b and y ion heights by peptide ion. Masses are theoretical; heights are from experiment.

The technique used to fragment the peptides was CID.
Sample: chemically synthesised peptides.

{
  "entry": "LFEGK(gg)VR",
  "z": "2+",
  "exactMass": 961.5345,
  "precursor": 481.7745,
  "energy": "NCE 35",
  "peaks": [[175.119,9,"y1"],[261.160,29,"b2"],[274.187,6,"y2"],[351.698,17,"y5++"],[390.202,8,"b3"],[425.233,18,"y6++"],[516.325,3,"y3"],[573.347,28,"y4"],[689.362,5,"b5"],[702.389,100,"y5"],[788.430,4,"b6"],[849.458,4,"y6"]]
}

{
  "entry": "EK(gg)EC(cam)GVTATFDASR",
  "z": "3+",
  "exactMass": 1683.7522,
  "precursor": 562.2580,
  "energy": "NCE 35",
  "peaks": [[175.119,3,"y1"],[262.151,10,"y2"],[298.145,6,"y5++"],[331.134,5,"b4++"],[333.188,11,"y3"],[348.669,16,"y6++"],[359.645,3,"b5++"],[372.188,19,"b2"],[384.188,13,"y7++"],[409.179,28,"b6++"],[434.712,77,"y8++"],[448.215,54,"y4"],[459.703,25,"b7++"],[495.221,78,"b8++"],[501.230,3,"b3"],[512.757,13,"y10++"],[545.745,62,"b9++"],[592.772,4,"y11++"],[595.283,100,"y5"],[619.280,44,"b10++"],[657.293,5,"y12++"],[661.261,4,"b4"],[676.793,22,"b11++"],[696.331,90,"y6"],[712.312,14,"b12++"],[718.282,4,"b5"],[755.828,6,"b13++"],[767.368,29,"y7"],[817.351,34,"b6"],[868.416,32,"y8"],[918.399,8,"b7"],[989.436,5,"b8"]]
}

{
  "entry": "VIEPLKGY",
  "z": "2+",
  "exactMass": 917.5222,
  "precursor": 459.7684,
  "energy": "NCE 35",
  "peaks": [[182.081,2,"y1"],[213.160,46,"b2"],[239.103,6,"y2"],[342.202,27,"b3"],[353.692,5,"y6++"],[367.198,3,"y3"],[410.234,5,"y7++"],[577.334,59,"y5"],[680.434,1,"b6"],[706.377,100,"y6"],[737.456,2,"b7"],[819.461,2,"y7"]]
}

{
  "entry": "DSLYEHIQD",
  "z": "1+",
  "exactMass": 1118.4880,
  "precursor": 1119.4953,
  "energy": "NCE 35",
  "peaks": [[512.246,11,"y4"],[608.256,2,"b5"],[641.289,4,"y5"],[745.315,57,"b6"],[804.352,7,"y6"],[858.399,100,"b7"],[917.436,3,"y7"],[986.458,44,"b8"],[1004.468,17,"y8"]]
}

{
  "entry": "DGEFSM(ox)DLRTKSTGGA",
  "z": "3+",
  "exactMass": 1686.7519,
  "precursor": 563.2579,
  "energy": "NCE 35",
  "peaks": [[173.056,1,"b2"],[302.098,9,"b3"],[389.214,2,"y8++"],[445.756,11,"y9++"],[449.167,3,"b4"],[503.270,2,"y10++"],[536.199,4,"b5"],[576.788,8,"y11++"],[620.304,48,"y12++"],[621.320,6,"y7"],[692.314,1,"b12++"],[693.838,100,"y13++"],[758.359,9,"y14++"],[771.349,2,"b14++"],[777.421,1,"y8"],[786.870,11,"y15++"],[798.261,2,"b7"],[799.859,2,"b15++"]]
}